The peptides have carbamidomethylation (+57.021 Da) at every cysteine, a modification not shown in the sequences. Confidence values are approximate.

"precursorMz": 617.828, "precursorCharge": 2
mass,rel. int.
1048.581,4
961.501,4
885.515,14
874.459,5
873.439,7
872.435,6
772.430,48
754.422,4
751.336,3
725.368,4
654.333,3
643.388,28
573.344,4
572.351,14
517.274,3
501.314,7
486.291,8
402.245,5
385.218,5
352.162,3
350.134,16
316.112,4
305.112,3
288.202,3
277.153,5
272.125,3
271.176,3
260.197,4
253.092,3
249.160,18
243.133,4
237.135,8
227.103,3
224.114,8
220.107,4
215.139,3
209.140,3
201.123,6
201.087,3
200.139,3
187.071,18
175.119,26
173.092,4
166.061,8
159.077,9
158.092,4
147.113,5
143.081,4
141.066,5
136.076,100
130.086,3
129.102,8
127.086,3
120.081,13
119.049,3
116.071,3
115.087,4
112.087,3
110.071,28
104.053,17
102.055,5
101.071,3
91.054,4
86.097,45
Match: GEYIEAAVNLR (secure)
Monoisotopic mass: 1233.6354 Da
Share of listed intensity explained: 67%
Cleavages seen: 9 of 10
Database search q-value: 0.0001
Protein's organism: Escherichia coli
Neutral mass: 1233.641 Da
Stretches of unproven order: G1-E2
Ions assigned:
86.097,immonium L/I
102.055,immonium E
112.087,immonium R-NH3
115.087,int. AA-CO
136.076,immonium Y
143.081,int. AA
158.092,y1-NH3
159.077,a2
173.092,int. EA-CO
175.119,y1
187.071,b2
201.087,int. EA
215.139,int. IE-CO
243.133,int. IE
249.160,int. YI-CO
271.176,y2-NH3
272.125,int. EAA
277.153,int. YI
288.202,y2
350.134,b3
385.218,y3-NH3
402.245,y3
501.314,y4
572.351,y5
643.388,y6
754.422,y7-H2O
772.430,y7
885.515,y8
1048.581,y9

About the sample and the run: Species of origin: Escherichia coli. Enzyme used for proteolysis: trypsin. MS instrument: Q Exactive | fragmentation: HCD.